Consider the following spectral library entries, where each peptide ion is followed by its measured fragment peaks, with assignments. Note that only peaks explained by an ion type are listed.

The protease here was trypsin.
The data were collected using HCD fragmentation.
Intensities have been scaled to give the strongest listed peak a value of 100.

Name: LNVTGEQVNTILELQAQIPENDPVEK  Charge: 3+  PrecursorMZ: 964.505
(197.128 4.11) [int PV],(200.103 6.16) [int QA],(228.134 14.44) [b2],(242.149 8.17) [int LQ],
(243.133 8.27) [int LE],(258.145 4.32) [y2-H2O],(276.155 4.58) [y2],(326.171 3.92) [int PVE],
(327.204 5.14) [b3],(328.161 4.88) [int QAQ],(428.250 4.52) [b4],(456.172 16.38) [int PEND],
(464.225 8.01) [y8^2],(472.276 35.96) [y4],(587.303 4.30) [y5],(614.315 3.99) [b6],
(701.345 6.41) [y6],(742.370 5.98) [b7],(824.415 4.35) [b8-NH3],(841.444 8.75) [b8],
(927.441 100.00) [y8],(1038.527 5.86) [b10-H2O],(1040.522 17.71) [y9],(1056.530 7.51) [b10],
(1168.586 6.34) [y10],(1169.608 13.18) [b11],(1239.621 10.48) [y11],(1394.712 3.73) [b13-NH3]
Confidence: high